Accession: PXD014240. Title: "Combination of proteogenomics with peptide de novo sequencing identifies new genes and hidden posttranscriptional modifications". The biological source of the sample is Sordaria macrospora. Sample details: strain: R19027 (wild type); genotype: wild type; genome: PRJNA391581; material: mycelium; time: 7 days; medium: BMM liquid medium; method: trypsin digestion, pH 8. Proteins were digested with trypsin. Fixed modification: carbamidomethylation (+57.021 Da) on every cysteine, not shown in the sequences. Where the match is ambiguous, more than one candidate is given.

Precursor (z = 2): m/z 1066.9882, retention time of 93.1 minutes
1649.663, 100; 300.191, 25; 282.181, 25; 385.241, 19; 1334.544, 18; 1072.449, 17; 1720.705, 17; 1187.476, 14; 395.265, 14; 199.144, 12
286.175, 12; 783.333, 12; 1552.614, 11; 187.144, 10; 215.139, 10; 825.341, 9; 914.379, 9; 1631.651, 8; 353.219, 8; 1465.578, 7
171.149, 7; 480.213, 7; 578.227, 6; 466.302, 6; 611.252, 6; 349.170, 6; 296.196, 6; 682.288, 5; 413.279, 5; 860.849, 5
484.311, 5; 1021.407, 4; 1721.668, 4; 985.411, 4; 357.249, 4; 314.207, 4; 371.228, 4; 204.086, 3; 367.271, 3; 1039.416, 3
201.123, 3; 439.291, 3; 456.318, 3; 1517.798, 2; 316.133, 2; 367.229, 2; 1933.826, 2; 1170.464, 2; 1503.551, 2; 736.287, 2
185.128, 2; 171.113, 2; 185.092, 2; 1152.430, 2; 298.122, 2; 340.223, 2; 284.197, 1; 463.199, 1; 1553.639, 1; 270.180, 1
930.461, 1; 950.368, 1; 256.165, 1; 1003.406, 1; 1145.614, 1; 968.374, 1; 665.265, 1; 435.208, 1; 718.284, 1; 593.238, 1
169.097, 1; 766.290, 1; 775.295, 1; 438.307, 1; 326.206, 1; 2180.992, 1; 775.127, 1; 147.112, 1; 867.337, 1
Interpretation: VVTIAPSMFDSAMTAMMSDK (confidence 99%)
Mods: none
Molecular formula: C90H149N21O30S4
Error: -2.0 ppm
Intensity explained: 86%
Backbone bonds with an ion: 17 of 19
Protein match: Ketoreductase domain-containing protein (SMACR_01574, A0A8S9A0C7)
Position in protein: 192-211
Protein's organism: Sordaria macrospora
Measured neutral mass: 2131.962 Da
Order taken from the database: S18-D19
Peak annotations: {"147.112": "y1", "169.097": "internal AP", "171.149": "a2", "185.092": "internal PS", "185.128": "internal IA", "187.144": "internal TI-CO", "199.144": "b2", "201.123": "internal VT", "215.139": "internal TI", "282.181": "b3-H2O", "286.175": "internal TIA", "296.196": "internal VTI-H2O", "298.122": "internal PSM-H2O", "300.191": "b3", "314.207": "internal VTI", "316.133": "internal PSM", "349.170": "y3", "385.241": "internal VTIA", "395.265": "b4-H2O", "413.279": "b4", "456.318": "a5", "463.199": "internal PSMF", "466.302": "b5-H2O", "480.213": "y4", "484.311": "b5", "578.227": "internal PSMFD", "593.238": "y5-H2O", "611.252": "y5", "665.265": "y6-NH3", "682.288": "y6", "783.333": "y7", "825.341": "y15^2", "860.849": "y16^2", "914.379": "y8", "968.374": "y9-NH3", "985.411": "y9", "1072.449": "y10", "1170.464": "y11-NH3", "1187.476": "y11", "1334.544": "y12", "1465.578": "y13", "1552.614": "y14", "1631.651": "y15-H2O", "1649.663": "y15", "1720.705": "y16"}